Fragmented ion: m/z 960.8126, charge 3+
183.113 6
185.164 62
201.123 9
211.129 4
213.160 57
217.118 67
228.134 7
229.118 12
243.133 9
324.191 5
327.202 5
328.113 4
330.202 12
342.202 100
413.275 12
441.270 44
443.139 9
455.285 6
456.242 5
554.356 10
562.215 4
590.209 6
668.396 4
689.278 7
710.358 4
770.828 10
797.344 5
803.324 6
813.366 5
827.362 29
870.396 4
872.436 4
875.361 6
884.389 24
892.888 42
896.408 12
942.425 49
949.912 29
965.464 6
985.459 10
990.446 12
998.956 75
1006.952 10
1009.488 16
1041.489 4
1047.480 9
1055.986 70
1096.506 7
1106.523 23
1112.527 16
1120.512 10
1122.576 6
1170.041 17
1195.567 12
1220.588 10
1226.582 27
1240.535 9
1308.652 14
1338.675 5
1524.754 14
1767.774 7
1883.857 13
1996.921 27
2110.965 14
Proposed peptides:
1. VIEVINPDDDFVWIHDYHLMVLPT, 90%
Error: -1.5 ppm | Cleavages seen: 10 of 23 | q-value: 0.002 | Protein: Probable alpha,alpha-trehalose-phosphate synthase [UDP-forming] 7 (TPS7, Q9LMI0) | Measured neutral mass: 2879.416 Da | Residues the ladder does not order: V1-I2, P7-V12, I14-M20, P23-T24
Matched peaks:
183.113 6 ?
185.164 62 a2
201.123 9 ?
211.129 4 ?
213.160 57 b2
217.118 67 y2
228.134 7 ?
229.118 12 ?
243.133 9 ?
324.191 5 b3-H2O
327.202 5 int VIN
328.113 4 int PDD
330.202 12 y3
342.202 100 b3
413.275 12 a4
441.270 44 b4
443.139 9 int PDDD
455.285 6 int IEVI
456.242 5 int EVIN
554.356 10 b5
562.215 4 ?
590.209 6 int PDDDF
668.396 4 b6
689.278 7 int PDDDFV
710.358 4 ?
770.828 10 ?
797.344 5 ?
803.324 6 ?
813.366 5 ?
827.362 29 ?
870.396 4 ?
872.436 4 ?
875.361 6 ?
884.389 24 ?
892.888 42 ?
896.408 12 ?
942.425 49 ?
949.912 29 ?
965.464 6 ?
985.459 10 ?
990.446 12 ?
998.956 75 ?
1006.952 10 ?
1009.488 16 ?
1041.489 4 ?
1047.480 9 ?
1055.986 70 ?
1096.506 7 ?
1106.523 23 ?
1112.527 16 ?
1120.512 10 ?
1122.576 6 ?
1170.041 17 ?
1195.567 12 ?
1220.588 10 y20++
1226.582 27 b20++
1240.535 9 ?
1308.652 14 ?
1338.675 5 y11
1524.754 14 y12
1767.774 7 ?
1883.857 13 ?
1996.921 27 ?
2110.965 14 ?

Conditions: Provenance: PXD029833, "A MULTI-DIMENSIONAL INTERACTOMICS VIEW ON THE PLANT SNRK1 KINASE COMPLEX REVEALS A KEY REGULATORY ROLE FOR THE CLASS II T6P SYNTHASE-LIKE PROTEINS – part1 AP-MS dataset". The sample was sourced from Arabidopsis thaliana. Digest: trypsin.